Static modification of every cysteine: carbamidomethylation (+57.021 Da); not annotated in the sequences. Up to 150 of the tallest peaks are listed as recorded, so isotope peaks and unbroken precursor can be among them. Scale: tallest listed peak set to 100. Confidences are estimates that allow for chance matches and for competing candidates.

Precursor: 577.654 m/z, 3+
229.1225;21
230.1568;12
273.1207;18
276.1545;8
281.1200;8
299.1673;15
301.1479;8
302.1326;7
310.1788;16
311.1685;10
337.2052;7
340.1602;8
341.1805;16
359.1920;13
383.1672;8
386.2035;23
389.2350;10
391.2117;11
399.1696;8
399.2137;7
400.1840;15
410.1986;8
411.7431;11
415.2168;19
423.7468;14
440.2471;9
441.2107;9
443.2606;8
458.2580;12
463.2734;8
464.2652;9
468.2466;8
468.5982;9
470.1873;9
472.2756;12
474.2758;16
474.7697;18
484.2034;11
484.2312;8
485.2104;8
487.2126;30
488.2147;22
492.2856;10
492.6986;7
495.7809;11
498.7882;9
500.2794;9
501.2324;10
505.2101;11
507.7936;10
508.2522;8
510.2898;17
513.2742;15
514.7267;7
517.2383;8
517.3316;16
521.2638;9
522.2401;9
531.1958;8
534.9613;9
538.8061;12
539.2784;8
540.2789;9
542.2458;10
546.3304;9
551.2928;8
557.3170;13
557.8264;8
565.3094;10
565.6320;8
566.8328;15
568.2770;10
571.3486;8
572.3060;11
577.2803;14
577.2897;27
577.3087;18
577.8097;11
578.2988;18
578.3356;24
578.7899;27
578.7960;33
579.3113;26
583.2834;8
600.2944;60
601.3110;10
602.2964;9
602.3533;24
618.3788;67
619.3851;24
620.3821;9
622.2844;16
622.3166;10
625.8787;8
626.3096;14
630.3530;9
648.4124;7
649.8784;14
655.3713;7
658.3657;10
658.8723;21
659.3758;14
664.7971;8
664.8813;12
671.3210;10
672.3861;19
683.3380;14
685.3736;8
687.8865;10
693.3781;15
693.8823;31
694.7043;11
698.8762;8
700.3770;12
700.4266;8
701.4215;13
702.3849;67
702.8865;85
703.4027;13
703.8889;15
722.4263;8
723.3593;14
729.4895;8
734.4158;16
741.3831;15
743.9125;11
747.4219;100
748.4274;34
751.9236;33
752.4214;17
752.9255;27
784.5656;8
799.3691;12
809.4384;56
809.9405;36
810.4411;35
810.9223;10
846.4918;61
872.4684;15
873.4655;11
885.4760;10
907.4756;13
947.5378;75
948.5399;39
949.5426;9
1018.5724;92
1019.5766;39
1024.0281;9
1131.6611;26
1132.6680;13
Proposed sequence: IDVSNALATVETKLEK
Confidence: confident
Calculated monoisotopic mass: 1729.9462 Da
Explained intensity: 51%
Bond coverage: 13 of 15
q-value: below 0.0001
Marked peaks: 273.1207 internal-SNA | 276.1545 y2 | 301.1479 internal-VSN | 302.1326 internal-DVS | 310.1788 b3-H2O | 341.1805 internal-ETK-H2O | 359.1920 internal-ETK | 386.2035 internal-SNAL | 389.2350 y3 | 415.2168 b4 | 423.7468 y7++ | 458.2580 internal-VETK | 468.5982 y13+++ | 472.2756 internal-ETKL | 474.2758 y8++ | 517.3316 y4 | 557.8264 y10-NH3++ | 572.3060 a6 | 600.2944 b6 | 618.3788 y5 | 619.3851 y5 13C | 658.8723 y12++ | 659.3758 y12++ 13C | 693.3781 y13-H2O++ | 693.8823 y13-NH3++ | 702.3849 y13++ | 702.8865 y13++ 13C | 747.4219 y6 | 748.4274 y6 13C | 751.9236 y14++ | 752.4214 y14++ 13C | 752.9255 y14++ 13C2 | 809.4384 y15++ | 809.9405 y15++ 13C | 810.4411 y15++ 13C2 | 846.4918 y7 | 885.4760 b9 | 947.5378 y8 | 948.5399 y8 13C | 949.5426 y8 13C2 | 1018.5724 y9 | 1019.5766 y9 13C | 1131.6611 y10 | 1132.6680 y10 13C

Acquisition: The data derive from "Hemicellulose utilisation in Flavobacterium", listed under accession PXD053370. Source organism: Flavobacterium sp. F52. Proteins were cut into peptides with trypsin. Mass spectrometer used: Orbitrap Fusion.